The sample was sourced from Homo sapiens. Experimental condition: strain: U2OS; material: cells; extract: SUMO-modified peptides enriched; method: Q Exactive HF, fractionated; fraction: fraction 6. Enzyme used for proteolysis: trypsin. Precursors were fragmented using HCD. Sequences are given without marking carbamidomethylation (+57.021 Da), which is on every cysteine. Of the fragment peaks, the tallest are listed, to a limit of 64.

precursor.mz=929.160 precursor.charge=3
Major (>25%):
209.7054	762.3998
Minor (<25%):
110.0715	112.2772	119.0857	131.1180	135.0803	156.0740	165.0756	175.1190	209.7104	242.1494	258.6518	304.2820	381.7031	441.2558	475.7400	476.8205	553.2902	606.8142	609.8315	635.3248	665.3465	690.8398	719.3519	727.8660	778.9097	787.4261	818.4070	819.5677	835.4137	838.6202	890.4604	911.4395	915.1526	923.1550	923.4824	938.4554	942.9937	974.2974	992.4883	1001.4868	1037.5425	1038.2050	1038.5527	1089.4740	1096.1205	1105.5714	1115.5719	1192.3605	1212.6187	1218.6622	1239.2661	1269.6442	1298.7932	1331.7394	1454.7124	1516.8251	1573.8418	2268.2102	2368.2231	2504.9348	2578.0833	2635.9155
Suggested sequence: (+43.01)-GALRPGNGPEILLGQGPPQQPPQQHR, 0.90
Molecular formula: C120H193N41O36 | Theoretical neutral mass: 2784.4532 Da | Explained intensity: 55% | From protein: BMP-2-inducible protein kinase (BMP2K, Q9NSY1) | Residues: 411-436 | Measured neutral mass: 2784.458 Da | Order not fixed by the main ion series: G1-R4, P5-E10, G14-Q15, P18-Q19, P22-H25
What each peak is:
  110.07 imm H
  175.12 y1
  381.70 y6++
  441.26 b4
  553.29 b11++
  606.81 y10++
  609.83 b12++
  635.32 y11++
  665.35 y5
  690.84 y12-NH3++
  719.35 y13-NH3++
  727.87 y13++
  762.40 y6
  778.91 b16-NH3++
  787.43 b16++
  890.46 y7
  923.16 precursor-H2O+++
  923.48 precursor-NH3+++
  992.49 b10
  1001.49 y8-NH3
  1105.57 b11
  1115.57 y9
  1212.62 y10
  1218.66 b12
  1269.64 y11
  1331.74 b13
  1454.71 y13
  1516.83 b15
  1573.84 b16